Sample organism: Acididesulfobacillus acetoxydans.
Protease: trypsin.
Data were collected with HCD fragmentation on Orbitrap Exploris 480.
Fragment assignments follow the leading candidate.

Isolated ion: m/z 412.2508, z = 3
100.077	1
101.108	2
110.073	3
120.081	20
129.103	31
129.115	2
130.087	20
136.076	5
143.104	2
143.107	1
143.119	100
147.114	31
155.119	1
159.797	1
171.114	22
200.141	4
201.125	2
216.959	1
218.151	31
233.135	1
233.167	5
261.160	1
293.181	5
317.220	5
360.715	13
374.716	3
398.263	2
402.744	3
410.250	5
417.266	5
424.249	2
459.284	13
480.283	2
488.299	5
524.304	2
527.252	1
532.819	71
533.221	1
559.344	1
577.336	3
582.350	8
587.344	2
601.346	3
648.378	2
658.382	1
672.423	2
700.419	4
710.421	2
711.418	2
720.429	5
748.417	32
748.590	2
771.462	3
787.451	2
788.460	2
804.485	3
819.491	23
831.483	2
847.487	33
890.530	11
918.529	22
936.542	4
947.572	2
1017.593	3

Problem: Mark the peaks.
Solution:
mz,ion
147.114,y1
218.151,y2
317.220,y3
480.283,y4
577.336,y5
648.378,y6
402.744,y7 2+
459.284,y8 2+
532.819,y9 2+
582.350,y10 2+
171.114,b2
918.529,b8
1017.593,b9
129.103,y1-H2O
130.087,y1-NH3
200.141,y2-H2O
201.125,y2-NH3
787.451,y7-NH3
524.304,y9-NH3 2+
143.119,a2
890.530,a8
233.167,internal FI-CO
261.160,internal FI
417.266,internal FIR
488.299,internal FIRA
101.108,K immonium
120.081,F immonium
129.115,R immonium
136.076,Y immonium
788.460,y7-NH3 iso1

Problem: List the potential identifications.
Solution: AVFIRAPYVAK, 0.99

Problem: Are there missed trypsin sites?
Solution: 1, namely after R5.

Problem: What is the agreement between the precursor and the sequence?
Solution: By calculation the m/z is 412.2484, which means an error of +5.8 ppm.

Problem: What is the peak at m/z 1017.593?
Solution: The ion observed at m/z 1017.593 is b9. It represents the first 9 residues (AVFIRAPYV), charge 1+.